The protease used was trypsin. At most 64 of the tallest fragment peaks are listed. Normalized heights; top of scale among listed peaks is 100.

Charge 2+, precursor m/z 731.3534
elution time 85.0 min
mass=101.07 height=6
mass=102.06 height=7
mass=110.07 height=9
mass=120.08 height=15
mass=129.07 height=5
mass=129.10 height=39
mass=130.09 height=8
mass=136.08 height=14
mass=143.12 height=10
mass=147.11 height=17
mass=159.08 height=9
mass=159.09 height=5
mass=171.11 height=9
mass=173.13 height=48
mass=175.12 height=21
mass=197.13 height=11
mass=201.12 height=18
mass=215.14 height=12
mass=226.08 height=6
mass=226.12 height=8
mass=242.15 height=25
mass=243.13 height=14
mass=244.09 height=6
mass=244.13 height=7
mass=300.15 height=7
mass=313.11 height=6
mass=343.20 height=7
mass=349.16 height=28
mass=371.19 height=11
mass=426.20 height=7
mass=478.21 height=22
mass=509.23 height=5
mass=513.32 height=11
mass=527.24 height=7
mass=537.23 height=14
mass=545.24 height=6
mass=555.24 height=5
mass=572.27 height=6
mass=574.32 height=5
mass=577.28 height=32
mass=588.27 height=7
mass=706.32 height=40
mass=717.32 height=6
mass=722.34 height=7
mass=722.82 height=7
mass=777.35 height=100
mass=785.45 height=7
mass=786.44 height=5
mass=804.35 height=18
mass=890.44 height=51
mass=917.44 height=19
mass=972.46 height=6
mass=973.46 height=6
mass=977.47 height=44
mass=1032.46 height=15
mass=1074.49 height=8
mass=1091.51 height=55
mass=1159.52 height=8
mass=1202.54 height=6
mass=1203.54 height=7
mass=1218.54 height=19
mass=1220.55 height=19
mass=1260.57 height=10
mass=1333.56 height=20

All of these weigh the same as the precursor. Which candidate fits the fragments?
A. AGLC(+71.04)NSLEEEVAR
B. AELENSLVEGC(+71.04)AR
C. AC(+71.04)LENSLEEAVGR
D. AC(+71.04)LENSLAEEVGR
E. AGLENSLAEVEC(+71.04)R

E

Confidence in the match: highly likely, 90%
Peak identities: 101.07: a2; 102.06: immonium E; 129.07: b2; 143.12: int GL-28; 171.11: int GL; 173.13: int SL-28; 175.12: y1; 201.12: int SL; 215.14: int LE-28; 226.08: int EN-18; 242.15: b3; 243.13: int LE; 244.09: int EN; 300.15: int GLE; 343.20: a4; 349.16: y2; 371.19: b4; 478.21: y3; 555.24: b6-17; 572.27: b6; 577.28: y4; 706.32: y5; 777.35: y6; 890.44: y7; 977.47: y8; 1074.49: y9-17; 1091.51: y9; 1202.54: y10-18; 1203.54: y10-17; 1220.55: y10